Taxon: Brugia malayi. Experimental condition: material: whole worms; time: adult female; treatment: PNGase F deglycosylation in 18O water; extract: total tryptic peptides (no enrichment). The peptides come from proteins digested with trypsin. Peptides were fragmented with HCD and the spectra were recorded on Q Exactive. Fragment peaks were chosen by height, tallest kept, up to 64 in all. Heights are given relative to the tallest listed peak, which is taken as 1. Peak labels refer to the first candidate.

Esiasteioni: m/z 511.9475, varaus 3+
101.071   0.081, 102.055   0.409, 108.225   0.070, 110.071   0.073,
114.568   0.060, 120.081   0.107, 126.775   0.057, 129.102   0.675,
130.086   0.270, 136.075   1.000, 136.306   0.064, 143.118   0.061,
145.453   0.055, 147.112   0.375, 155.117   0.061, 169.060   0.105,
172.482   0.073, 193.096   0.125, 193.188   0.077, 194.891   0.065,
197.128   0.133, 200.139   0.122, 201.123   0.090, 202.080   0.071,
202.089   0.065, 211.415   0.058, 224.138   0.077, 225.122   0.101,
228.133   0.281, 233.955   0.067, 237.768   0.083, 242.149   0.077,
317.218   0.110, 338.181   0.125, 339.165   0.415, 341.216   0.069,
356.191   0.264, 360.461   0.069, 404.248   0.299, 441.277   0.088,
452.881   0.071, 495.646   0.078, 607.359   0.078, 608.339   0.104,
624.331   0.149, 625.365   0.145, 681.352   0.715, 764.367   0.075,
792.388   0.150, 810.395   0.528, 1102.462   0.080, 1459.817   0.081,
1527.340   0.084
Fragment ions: 147.11 y1, 317.22 y3, 404.25 y4, 624.33 y6, 681.35 y7, 810.40 y8, 242.15 b2, 356.19 b3, 625.37 b6, 129.10 y1-H2O, 130.09 y1-NH3, 792.39 y8-H2O, 224.14 b2-H2O, 225.12 b2-NH3, 338.18 b3-H2O, 339.17 b3-NH3, 607.36 b6-H2O, 608.34 b6-NH3, 101.07 a1, 200.14 internal LN-CO, 228.13 internal LN, 341.22 internal LNL, 102.06 Imm-E, 136.08 Imm-Y
Best match: QLNLVGVEGGYSGIK
Confidence in the match: 0.99
Molecular formula: C68H112N18O22
Calculated mass: 1532.8199 Da
Matched intensity: 75%
Bonds covered: 9 of 14
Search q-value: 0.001
From protein: Major antigen (Bma-lfi-1.2, A0A4E9EQ38)
Protein positions: 401-415
Observed mass: 1532.821 Da